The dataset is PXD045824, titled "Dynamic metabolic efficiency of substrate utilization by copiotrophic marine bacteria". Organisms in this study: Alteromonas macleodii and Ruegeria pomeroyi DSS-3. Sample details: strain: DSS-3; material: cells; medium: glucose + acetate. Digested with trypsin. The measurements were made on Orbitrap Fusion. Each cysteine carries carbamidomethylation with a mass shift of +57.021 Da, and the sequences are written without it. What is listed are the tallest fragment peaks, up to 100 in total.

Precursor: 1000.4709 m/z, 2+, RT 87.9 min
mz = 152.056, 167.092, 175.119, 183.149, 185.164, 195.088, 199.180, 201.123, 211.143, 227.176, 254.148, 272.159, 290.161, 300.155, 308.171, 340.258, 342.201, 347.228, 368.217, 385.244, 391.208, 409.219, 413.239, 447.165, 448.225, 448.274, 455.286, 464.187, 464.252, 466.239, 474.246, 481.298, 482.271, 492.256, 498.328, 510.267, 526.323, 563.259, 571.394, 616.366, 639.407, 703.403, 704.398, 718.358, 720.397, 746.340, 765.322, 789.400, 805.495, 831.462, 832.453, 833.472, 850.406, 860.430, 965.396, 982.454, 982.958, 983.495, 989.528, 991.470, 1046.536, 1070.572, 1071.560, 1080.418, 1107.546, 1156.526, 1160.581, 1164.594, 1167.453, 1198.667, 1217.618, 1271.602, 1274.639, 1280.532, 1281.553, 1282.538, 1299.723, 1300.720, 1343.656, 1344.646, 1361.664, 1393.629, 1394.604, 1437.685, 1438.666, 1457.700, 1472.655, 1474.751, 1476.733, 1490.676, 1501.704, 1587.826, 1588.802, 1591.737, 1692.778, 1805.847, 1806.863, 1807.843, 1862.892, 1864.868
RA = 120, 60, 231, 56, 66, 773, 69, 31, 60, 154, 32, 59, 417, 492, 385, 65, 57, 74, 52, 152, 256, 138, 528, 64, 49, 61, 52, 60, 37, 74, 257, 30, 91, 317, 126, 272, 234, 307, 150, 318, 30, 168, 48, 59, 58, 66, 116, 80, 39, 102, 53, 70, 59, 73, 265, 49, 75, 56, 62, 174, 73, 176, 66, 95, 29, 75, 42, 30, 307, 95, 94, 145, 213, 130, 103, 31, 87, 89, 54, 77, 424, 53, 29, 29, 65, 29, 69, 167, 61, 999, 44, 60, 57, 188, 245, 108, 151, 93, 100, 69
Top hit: HGLTTPLLSDAESDVCER
Confidence: 99%
Chemical formula: C82H134N24O32S
Theoretical neutral mass: 1998.9317 Da
Mass error: -2.2 ppm
Cleavages seen: 14 of 17
Source protein: thioredoxin-dependent peroxiredoxin (SPO2228, Q5LRA1)
Taxon: Ruegeria pomeroyi
Neutral mass: 1998.927 Da
Residues whose order the peaks leave open: A11-E12, S13-D14, C16-E17
Peak identities:
175.119 y(1) +R
464.187 y(3) +CE
563.259 y(4) +V
765.322 y(6) +SD
965.396 y(8) +AE
1080.418 y(9) +D
1167.453 y(10) +S
1280.532 y(11) +L
1393.629 y(12) +L
1490.676 y(13) +P
1591.737 y(14) +T
1692.778 y(15) +T
1805.847 y(16) +L
1862.892 y(17) +G
195.088 b(2) +HG
308.171 b(3) +L
409.219 b(4) +T
510.267 b(5) +T
720.397 b(7) +PL
833.472 b(8) +L
1437.685 b(14)
447.165 y(3)-17
1472.655 y(13)-18
290.161 b(3)-18
391.208 b(4)-18
492.256 b(5)-18
1217.618 b(12)-18
1807.843 b(17)-18
167.092 a(2)
482.271 a(5)
805.495 a(8)
991.470 precursor-18^2
183.149 internal PL-28
199.180 internal LL-28
201.123 internal LS
211.143 internal PL
227.176 internal LL
254.148 internal GLT-18
272.159 internal GLT
1806.863 y(16)+i
Probably co-isolated: ADIILISGGNGGTGASPATSIK, charge 2, m/z 1000.53; its peaks: b(3) 300.155, y(3) 347.228, b(4) 413.239, y(4) 448.274, b(5) 526.323, y(6) 616.366, b(6) 639.407, y(11) 989.528, y(13) 1160.581, y(15) 1274.639, y(16) 1361.664, y(17) 1474.751, y(18) 1587.826